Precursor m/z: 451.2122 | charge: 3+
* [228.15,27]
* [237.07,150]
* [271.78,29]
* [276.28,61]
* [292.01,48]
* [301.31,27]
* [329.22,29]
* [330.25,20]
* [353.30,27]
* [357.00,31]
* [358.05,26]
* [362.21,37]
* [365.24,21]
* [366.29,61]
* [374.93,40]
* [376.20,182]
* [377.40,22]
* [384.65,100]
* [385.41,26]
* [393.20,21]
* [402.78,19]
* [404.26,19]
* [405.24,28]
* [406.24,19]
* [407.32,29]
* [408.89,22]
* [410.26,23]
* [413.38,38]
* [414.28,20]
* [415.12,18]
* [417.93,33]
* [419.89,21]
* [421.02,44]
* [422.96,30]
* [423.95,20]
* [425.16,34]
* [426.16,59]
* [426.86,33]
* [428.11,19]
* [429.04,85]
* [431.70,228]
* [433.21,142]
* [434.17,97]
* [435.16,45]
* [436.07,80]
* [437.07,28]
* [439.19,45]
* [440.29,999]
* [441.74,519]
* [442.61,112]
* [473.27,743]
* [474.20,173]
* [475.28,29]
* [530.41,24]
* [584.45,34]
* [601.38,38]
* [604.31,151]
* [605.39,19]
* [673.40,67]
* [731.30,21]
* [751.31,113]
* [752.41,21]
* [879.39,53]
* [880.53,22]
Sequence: KC(cam)WEFQPSNR, 0.98
Calculated monoisotopic mass: 1350.6139 Da; Error: +0.6 ppm; Share of listed intensity explained: 51%; Bond coverage: 5 of 9; Protein's organism: Mus musculus; Measured neutral mass: 1350.615 Da; Residues whose order the peaks leave open: K1-W3, S8-R10
Labelled peaks:
376.20	y(3)
473.27	y(4)
237.07	y(4) 2+
601.38	y(5)
301.31	y(5) 2+
439.19	y(7) 2+
604.31	b(4)
751.31	b(5)
879.39	b(6)
440.29	b(6) 2+
474.20	y(4) M+1
605.39	b(4) M+1
752.41	b(5) M+1
880.53	b(6) M+1

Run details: organism=Mus musculus. Protein digestion was performed with trypsin. Instrument = LTQ Orbitrap. Fragment masses are of low resolution, good to about 0.5 m/z.